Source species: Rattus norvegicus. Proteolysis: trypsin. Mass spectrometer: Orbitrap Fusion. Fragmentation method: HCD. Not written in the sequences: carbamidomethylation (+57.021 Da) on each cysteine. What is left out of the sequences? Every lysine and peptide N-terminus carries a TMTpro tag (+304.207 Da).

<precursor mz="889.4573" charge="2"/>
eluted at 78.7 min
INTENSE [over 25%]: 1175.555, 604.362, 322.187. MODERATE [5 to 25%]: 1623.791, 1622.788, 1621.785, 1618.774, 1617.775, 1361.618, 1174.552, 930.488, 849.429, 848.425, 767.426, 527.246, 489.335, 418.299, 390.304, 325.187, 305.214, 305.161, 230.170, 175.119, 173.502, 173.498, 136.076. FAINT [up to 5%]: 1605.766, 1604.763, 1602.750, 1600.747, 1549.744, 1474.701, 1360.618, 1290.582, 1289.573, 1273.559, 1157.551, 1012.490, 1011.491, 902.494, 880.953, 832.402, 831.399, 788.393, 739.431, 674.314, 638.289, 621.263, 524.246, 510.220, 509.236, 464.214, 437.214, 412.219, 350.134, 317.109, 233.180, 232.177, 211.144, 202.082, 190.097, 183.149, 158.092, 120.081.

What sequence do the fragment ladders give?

Precursor: m/z 889.4573; charge: 2+; neutral mass: 1776.900 Da.

For the y series, read from the C-terminus and start from water plus a proton (19.018):
y1 175.119: +156.101 = R
y2 322.187: +147.068 = F
y3 437.214: +115.027 = D
y4 524.246: +87.032 = S
y5 638.289: +114.043 = N
y7 848.425: +210.136 = tentatively L/I + P, order unknown
y8 1011.491: +163.066 = Y
y9 1174.552: +163.061 = Y
y10 1289.573: +115.021 = D
y11 1360.618: +71.045 = A
Remainder from the last y ion to MH+: 417.29 = L/I with the terminal +304.21

Beginning at a proton (1.007), read the b ions from the N-terminus:
b1 418.299: +417.292 = L/I with the terminal +304.21
b2 489.335: +71.036 = A
b3 604.362: +115.027 = D
b4 767.426: +163.064 = Y
b5 930.488: +163.062 = Y

From these steps alone: LADYY[210.136 Da]NSDFR. Read L as L or I.

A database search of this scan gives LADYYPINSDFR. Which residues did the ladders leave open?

210.136: PI, 210.137 by calculation
Peptide mass: 1776.901 Da (calculated).

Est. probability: 99%
Peaks accounted for: 322.187 (y2+), 604.362 (b3+), 418.299 (b1+), 175.119 (y1+), 1174.552 (y9+), 767.426 (b4+), 305.214 (tag ion), 930.488 (b5+), 390.304 (a1+), 848.425 (y7+), 136.076 (immonium Y), 305.161 (y2-NH3+), 325.187 (internal PIN), 489.335 (b2+), 527.246 (internal PINSD), 183.149 (internal PI-CO), 120.081 (immonium F), 902.494 (a5+), 158.092 (y1-NH3+), 1290.582 (y10+ 13C), 739.431 (a4+), 638.289 (y5+), 211.144 (internal PI), 202.082 (internal NS), 621.263 (y5-NH3+), 831.399 (y7-NH3+), 1289.573 (y10+), 437.214 (y3+), 1011.491 (y8+), 524.246 (y4+), 1360.618 (y11+), 350.134 (internal ADY), 674.314 (internal PINSDF), 317.109 (internal NSD), 412.219 (internal PINS)